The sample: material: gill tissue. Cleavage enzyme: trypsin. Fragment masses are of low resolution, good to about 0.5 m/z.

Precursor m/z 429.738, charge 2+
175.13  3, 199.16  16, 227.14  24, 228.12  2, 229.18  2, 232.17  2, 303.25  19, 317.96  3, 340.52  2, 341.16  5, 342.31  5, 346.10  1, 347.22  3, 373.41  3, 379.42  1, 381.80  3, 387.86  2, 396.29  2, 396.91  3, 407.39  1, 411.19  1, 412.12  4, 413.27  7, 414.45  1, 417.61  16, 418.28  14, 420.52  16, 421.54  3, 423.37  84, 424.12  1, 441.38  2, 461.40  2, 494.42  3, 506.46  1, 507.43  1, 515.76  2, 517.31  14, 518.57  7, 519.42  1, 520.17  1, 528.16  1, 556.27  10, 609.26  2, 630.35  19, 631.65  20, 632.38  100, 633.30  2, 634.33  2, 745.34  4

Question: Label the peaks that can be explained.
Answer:
175.13	y(1) +R
303.25	y(2) +Q
418.28	y(3) +D
517.31	y(4) +V
632.38	y(5) +D
745.34	y(6) +L
373.41	y(6)^2+
227.14	b(2) +LL
342.31	b(3) +D
556.27	b(5) +VD
423.37	b(4)-H2O
199.16	a(2)
413.27	a(4)
420.52	precursor-H2O^2+
633.30	y(5) iso1

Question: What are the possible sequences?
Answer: LLDVDQR
P(correct): 99%

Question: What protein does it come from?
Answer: Cytochrome c oxidase subunit 2 (cox2, A0A516EZF2, Bathymodiolus thermophilus), residues 134 to 140; the same sequence is also encoded elsewhere (other genes: 1).

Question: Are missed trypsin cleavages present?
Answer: There are none.

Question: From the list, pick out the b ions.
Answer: b2, b3 and b5.

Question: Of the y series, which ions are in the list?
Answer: y1, y2, y3, y4, y5 and y6.